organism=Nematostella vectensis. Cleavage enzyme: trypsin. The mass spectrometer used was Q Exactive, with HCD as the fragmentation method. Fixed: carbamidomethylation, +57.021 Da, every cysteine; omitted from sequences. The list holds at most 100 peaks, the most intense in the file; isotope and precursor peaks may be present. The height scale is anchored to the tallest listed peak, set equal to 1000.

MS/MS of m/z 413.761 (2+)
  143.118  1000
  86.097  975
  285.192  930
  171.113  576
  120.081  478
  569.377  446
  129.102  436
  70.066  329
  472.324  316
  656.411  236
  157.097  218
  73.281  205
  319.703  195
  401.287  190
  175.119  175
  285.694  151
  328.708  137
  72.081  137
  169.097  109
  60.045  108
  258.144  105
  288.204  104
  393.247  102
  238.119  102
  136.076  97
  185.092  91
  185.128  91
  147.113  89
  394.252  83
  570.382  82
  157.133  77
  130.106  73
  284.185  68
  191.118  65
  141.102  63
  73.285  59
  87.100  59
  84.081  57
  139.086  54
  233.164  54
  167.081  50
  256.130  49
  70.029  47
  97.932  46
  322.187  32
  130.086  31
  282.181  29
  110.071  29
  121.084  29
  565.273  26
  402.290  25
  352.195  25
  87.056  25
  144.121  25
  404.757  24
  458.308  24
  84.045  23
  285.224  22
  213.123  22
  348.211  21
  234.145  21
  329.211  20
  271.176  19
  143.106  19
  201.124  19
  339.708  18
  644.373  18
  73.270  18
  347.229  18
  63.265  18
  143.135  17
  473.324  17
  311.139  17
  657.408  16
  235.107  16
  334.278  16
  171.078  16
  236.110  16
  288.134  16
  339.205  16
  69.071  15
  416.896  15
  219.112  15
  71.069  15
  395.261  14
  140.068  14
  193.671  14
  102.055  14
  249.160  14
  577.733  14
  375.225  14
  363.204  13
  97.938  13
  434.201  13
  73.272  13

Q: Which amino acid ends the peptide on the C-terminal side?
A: Residue: arginine (R).

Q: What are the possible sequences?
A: GLSPAILR
Probability correct: 99%

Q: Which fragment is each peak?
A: 175.119: y1 | 288.204: y2 | 401.287: y3 | 472.324: y4 | 569.377: y5 | 285.192: y5++ | 656.411: y6 | 328.708: y6++ | 171.113: b2 | 258.144: b3 | 271.176: y2-NH3 | 319.703: y6-H2O++ | 143.118: a2 | 404.757: p-H2O++ | 141.102: int PA-CO | 157.097: int SP-CO | 157.133: int AI-CO | 167.081: int SP-H2O | 169.097: int PA | 185.092: int SP | 185.128: int AI | 201.124: int LS | 238.119: int SPA-H2O | 256.130: int SPA | 282.181: int PAI | 60.045: immonium S | 70.066: immonium P | 86.097: immonium L/I | 71.069: immonium P isotope | 87.100: immonium L/I isotope | 144.121: a2 isotope | 285.694: y5++ isotope | 329.211: y6++ isotope | 402.290: y3 isotope | 473.324: y4 isotope | 570.382: y5 isotope

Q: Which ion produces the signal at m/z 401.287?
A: The peak at m/z 401.287 comes from y3, that is, the last 3 residues (ILR), charge 1+.

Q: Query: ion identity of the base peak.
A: m/z 143.118 corresponds to a2, i.e. the first 2 residues (GL), charge 1+, minus CO.

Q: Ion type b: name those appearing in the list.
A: b2 and b3.